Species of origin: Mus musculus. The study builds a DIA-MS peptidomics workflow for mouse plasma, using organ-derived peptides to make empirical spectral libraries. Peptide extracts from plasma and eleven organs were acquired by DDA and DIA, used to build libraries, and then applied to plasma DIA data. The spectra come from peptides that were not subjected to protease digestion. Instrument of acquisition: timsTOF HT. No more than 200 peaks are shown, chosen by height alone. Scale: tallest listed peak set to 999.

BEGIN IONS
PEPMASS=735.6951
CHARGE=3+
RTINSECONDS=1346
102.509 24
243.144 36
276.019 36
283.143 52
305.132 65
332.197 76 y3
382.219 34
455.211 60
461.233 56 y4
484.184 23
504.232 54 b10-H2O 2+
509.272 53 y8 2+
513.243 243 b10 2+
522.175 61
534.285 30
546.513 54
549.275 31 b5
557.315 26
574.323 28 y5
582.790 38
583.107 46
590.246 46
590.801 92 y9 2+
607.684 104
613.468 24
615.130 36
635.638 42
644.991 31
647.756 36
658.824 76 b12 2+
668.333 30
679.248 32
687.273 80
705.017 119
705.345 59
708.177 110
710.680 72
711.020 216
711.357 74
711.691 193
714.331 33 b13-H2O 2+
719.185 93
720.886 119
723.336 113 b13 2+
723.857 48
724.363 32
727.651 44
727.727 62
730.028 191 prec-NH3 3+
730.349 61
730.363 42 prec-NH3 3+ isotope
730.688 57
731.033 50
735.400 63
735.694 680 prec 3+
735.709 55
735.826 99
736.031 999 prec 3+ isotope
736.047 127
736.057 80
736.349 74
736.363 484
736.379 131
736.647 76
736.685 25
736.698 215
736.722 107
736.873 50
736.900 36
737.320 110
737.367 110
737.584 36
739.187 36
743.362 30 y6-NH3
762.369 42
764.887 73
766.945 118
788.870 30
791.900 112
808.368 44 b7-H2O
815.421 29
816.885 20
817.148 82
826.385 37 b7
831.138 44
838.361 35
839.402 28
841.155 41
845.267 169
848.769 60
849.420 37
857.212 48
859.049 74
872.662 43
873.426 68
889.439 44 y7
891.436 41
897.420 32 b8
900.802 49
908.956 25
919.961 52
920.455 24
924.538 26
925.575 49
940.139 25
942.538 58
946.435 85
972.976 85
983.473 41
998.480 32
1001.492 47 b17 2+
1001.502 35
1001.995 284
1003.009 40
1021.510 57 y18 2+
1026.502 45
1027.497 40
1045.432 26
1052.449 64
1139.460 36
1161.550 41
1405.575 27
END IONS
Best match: YTGARNYAGAYKEWLEKQG - 99%
Mods: none; Formula: C100H145N27O30; Precursor error: -0.7 ppm; Bonds covered: 12 of 18; Protein match: Thiosulfate sulfurtransferase (rhodanese)-like domain containing 1 (Tstd1, E9PY03); Protein's organism: Mus musculus; Measured neutral mass: 2204.063 Da; Order taken from the database: T2-R5, N6-Y7, G9-A10, Q18-G19